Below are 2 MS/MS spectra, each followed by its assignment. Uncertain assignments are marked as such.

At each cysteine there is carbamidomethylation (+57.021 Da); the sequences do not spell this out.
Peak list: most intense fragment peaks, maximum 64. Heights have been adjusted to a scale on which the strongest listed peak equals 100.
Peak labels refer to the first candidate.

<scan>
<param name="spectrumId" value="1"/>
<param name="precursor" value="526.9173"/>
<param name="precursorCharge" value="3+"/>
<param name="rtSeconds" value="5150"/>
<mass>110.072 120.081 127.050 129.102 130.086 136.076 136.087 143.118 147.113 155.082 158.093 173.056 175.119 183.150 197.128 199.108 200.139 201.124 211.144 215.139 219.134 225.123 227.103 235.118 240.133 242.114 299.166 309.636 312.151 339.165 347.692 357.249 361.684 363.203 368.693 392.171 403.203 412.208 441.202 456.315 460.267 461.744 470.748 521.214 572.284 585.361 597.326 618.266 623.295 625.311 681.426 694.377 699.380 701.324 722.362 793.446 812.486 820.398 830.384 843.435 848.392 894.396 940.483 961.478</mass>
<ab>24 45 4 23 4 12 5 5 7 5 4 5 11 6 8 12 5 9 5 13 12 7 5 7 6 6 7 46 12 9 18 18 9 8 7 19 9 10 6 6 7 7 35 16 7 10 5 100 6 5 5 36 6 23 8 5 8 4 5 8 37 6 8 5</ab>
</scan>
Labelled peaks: {"175.119": "y1 +R", "392.171": "y3 +CG", "521.214": "y4 +E", "618.266": "y5 +P", "309.636": "y5²⁺", "572.284": "b5", "701.324": "b6 +E", "848.392": "b7 +F", "961.478": "b8 +L", "158.093": "y1-NH3", "830.384": "b7-H2O", "820.398": "a7", "120.081": "imm. F"}
Interpretation: KGEWAEFLPECGR - 0.99
Bond coverage: 7 of 12; From protein: VWFA domain-containing protein (NEMVEDRAFT_v1g225879, A8DW18); Protein positions: 17-29; Observed mass: 1577.730 Da

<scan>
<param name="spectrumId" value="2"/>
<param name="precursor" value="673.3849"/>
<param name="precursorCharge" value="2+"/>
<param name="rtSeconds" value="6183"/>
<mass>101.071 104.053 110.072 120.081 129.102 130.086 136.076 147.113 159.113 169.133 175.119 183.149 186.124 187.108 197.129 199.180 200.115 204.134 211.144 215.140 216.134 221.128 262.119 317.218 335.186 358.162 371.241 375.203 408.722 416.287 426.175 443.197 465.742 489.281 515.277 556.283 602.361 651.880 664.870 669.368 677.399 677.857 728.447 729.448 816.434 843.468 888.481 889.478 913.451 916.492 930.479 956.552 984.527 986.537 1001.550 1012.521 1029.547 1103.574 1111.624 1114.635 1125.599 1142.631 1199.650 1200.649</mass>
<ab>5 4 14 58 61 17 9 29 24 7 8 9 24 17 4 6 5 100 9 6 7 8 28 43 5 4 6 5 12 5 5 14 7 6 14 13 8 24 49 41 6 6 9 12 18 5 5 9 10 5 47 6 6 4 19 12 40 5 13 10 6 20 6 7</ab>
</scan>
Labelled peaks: {"147.113": "y1 +K", "204.134": "y2 +G", "317.218": "y3 +I", "416.287": "y4 +V", "677.399": "y6 +FN", "200.115": "b1 +(carb)-R", "443.197": "b3 +QD", "556.283": "b4 +I", "669.368": "b5 +I", "335.186": "b5²⁺", "816.434": "b6 +F", "408.722": "b6²⁺", "930.479": "b7 +N", "465.742": "b7²⁺", "1029.547": "b8 +V", "515.277": "b8²⁺", "1142.631": "b9 +I", "1199.650": "b10 +G", "129.102": "y1-H2O", "130.086": "y1-NH3", "186.124": "y2-H2O", "187.108": "y2-NH3", "426.175": "b3-NH3", "913.451": "b7-NH3", "1012.521": "b8-NH3", "1125.599": "b9-NH3", "1001.550": "a8", "1114.635": "a9", "664.870": "p-NH3²⁺", "262.119": "int(FN)", "375.203": "int(IFN)", "101.071": "imm. Q", "120.081": "imm. F", "1200.649": "b10 isotope"}
Interpretation: (carb)-RQDIIFNVIGK - 0.75
Observed mass: 1344.755 Da

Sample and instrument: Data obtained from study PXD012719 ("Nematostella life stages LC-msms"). Biological source: Nematostella vectensis. Digestion of the proteins employed trypsin. Which instrument and fragmentation? Q Exactive and HCD.